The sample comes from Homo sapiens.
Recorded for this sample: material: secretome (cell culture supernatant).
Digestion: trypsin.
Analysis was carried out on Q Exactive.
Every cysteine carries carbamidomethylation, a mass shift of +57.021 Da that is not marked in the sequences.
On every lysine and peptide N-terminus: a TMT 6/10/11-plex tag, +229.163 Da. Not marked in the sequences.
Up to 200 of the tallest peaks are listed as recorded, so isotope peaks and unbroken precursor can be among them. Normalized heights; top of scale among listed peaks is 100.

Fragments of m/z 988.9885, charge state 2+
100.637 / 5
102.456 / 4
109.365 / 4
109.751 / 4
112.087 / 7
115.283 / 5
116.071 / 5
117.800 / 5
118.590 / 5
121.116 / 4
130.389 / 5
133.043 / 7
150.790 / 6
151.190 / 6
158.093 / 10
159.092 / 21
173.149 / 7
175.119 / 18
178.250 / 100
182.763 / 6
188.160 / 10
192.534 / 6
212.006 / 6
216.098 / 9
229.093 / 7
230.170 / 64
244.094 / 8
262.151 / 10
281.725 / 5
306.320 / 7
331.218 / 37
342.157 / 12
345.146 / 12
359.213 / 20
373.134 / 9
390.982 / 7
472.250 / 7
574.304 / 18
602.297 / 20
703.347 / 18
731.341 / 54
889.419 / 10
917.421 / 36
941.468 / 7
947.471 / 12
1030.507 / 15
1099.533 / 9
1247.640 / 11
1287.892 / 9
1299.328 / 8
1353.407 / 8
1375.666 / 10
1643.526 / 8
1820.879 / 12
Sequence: ENEEWICAINNISR
Match confidence: 99%
PTMs: only the fixed ones | Molecular formula: C81[13C]4H134N23[15N]O28S | Calculated monoisotopic mass: 1975.9625 Da | Error: -0.0 ppm | Intensity explained: 55% | Bond coverage: 7 of 13 | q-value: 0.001 | Organism: Homo sapiens | Observed mass: 1975.962 Da | Stretches of unproven order: N2-E3, C7-I12
Peaks accounted for:
230.170	cleaved tag
731.341	b(4)+
331.218	a(1)+
917.421	b(5)+
159.092	W immonium
602.297	b(3)+
359.213	b(1)+
175.119	y(1)+
574.304	a(3)+
703.347	a(4)+
1030.507	b(6)+
947.471	y(8)+
889.419	a(5)+
262.151	y(2)+
1375.666	y(11)+
158.093	y(1)-NH3+
373.134	NEE internal
112.087	R-NH3 immonium
472.250	y(4)-NH3+
133.043	C(cam) immonium